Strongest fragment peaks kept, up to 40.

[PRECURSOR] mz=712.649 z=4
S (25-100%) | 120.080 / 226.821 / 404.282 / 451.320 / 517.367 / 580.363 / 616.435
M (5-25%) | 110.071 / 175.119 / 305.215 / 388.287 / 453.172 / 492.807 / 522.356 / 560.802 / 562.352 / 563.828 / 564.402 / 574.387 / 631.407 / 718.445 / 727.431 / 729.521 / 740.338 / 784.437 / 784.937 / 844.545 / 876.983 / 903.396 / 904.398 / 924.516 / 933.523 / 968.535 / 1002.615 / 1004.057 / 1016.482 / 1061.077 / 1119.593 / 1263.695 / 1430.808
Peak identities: 451.320 = y1 +K(tmtpro) | 580.363 = y2 +E | 727.431 = y3 +F | 404.282 = b1 +(tmtpro)-V | 517.367 = b2 +L | 616.435 = b3 +V | 729.521 = b4 +L | 844.545 = b5 +D | 1002.615 = b7 +TG | 1430.808 = b11 | 784.437 = b12++ +H | 968.535 = b16++ | 1004.057 = b17++ +A | 1061.077 = b18++ +N | 562.352 = y2-H2O | 1263.695 = y9-NH3 | 453.172 = internal DEAH | 110.071 = imm H | 120.080 = imm F | 305.215 = tag ion | 784.937 = b12++ 13C
Suggested sequence: (tmtpro)-VLVLDTGIDEAHPSLAANFEK(tmtpro) (99%)
Modified residues: a TMTpro tag on the N-terminus and a TMTpro tag on K21
Backbone bonds with an ion: 13 of 20
Neutral mass: 2846.567 Da
Residues the ladder does not order: T6-G7, I8-A11, P13-A16

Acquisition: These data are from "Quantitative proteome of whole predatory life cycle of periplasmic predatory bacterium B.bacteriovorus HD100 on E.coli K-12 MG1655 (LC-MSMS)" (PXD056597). The sample is from Bdellovibrio bacteriovorus HD100. The sample: strain: HD100 and K-12 MG1655; material: cell pellet; genotype: wild type; medium: Ca/HEPES buffer. Enzyme used for proteolysis: trypsin. MS instrument: Orbitrap Fusion Lumos.